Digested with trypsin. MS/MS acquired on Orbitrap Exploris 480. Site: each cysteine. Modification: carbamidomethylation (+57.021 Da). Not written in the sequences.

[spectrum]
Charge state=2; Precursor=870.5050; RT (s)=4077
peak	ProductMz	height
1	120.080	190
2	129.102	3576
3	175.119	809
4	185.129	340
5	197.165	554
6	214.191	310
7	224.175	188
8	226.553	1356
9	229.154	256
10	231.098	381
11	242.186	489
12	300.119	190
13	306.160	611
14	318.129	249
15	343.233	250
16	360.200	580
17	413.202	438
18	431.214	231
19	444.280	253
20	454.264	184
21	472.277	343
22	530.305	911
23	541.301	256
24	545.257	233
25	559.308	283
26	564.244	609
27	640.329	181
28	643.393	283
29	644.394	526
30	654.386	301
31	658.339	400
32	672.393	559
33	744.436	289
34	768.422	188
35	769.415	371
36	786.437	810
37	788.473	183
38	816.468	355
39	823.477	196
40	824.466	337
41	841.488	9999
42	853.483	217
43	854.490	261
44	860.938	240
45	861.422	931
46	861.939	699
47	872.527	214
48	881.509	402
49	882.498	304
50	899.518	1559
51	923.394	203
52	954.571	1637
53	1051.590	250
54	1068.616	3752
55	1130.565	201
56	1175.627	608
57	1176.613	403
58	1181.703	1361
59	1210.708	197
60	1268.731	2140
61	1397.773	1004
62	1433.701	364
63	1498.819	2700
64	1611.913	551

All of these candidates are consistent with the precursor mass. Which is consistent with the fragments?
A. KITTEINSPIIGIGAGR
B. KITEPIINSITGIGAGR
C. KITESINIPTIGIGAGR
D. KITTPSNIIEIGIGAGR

Which one? C, KITESINIPTIGIGAGR.

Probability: 99%
Interpreted peaks:
841.49 → y9
1068.62 → y11
1498.82 → y15
1268.73 → y13
954.57 → y10
899.52 → b8
1181.70 → y12
1397.77 → y14
530.31 → y6
786.44 → b7
175.12 → y1
360.20 → y4
672.39 → b6
1611.91 → y16
644.39 → a6
242.19 → b2
881.51 → b8-H2O
231.10 → int TE
769.42 → b7-NH3
472.28 → b4
824.47 → y9-NH3
214.19 → a2
882.50 → b8-NH3
654.39 → b6-H2O
744.44 → y8
643.39 → y7
559.31 → b5
541.30 → b5-H2O
444.28 → a4
343.23 → b3
1051.59 → y11-NH3
318.13 → int TES
431.21 → int ITES
1210.71 → b11
823.48 → y9-H2O
300.12 → int TES-H2O
768.42 → b7-H2O
224.18 → b2-H2O
454.26 → b4-H2O